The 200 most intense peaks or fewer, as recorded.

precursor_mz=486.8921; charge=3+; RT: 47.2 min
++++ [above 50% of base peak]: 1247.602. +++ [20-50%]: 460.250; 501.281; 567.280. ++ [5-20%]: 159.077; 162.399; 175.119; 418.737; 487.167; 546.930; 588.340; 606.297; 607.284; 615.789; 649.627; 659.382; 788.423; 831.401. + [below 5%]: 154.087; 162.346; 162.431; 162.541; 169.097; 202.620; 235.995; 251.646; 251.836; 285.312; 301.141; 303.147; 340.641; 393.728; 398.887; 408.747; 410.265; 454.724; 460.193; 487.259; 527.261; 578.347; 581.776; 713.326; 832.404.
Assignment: INS[+79.9663]FEEAKGLDR [almost certain, 99%]
Calculated monoisotopic mass: 1457.6552 Da | Cleavages seen: 5 of 11 | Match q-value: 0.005 | Order not fixed by the main ion series: I1-E5, G9-D11
Fragment annotation: 1247.60: y11-H3PO4, 460.25: y4, 567.28: y10-H3PO4²⁺, 175.12: y1, 788.42: y7, 659.38: y6, 588.34: y5

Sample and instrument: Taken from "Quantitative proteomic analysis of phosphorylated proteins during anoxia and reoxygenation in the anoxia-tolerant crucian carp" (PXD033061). The sample was taken from Carassius carassius. Sample conditions: material: brain; extract: phosphopeptides (TiO2 enrichment). The enzyme used for digestion was trypsin. For these measurements the instrument was Q Exactive.